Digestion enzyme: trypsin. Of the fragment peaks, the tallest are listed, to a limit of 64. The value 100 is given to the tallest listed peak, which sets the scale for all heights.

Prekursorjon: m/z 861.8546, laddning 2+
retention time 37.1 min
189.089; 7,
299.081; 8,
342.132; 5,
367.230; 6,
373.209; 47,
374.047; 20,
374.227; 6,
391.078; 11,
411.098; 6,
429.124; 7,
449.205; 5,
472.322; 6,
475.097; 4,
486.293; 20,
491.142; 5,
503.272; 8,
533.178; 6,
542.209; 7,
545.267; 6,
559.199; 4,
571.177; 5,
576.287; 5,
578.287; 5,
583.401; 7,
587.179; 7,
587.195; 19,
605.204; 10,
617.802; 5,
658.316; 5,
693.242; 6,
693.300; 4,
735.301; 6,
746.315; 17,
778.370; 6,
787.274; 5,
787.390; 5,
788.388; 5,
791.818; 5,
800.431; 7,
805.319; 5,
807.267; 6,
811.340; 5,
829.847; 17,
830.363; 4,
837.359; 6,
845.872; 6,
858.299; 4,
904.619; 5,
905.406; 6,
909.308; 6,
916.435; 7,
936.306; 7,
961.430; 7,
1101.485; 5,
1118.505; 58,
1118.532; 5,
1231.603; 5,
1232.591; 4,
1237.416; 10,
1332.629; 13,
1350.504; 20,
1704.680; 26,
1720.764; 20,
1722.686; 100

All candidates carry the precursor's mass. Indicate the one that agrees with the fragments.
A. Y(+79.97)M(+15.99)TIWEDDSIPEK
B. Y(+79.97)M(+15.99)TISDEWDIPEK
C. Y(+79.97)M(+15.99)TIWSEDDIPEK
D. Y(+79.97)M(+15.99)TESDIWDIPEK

Y(+79.97)M(+15.99)TISDEWDIPEK, choice B.

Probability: 0.99
Assigned peaks: {"373.21": "y3", "391.08": "b2", "449.21": "M(+15.99)TIS internal", "486.29": "y4", "587.20": "b4-H2O", "605.20": "b4", "658.32": "y11-NH3 2+", "787.39": "y6", "807.27": "b6", "916.44": "y7", "936.31": "b7", "1101.49": "y9-NH3", "1118.51": "y9", "1231.60": "y10", "1237.42": "b9", "1332.63": "y11", "1350.50": "b10"}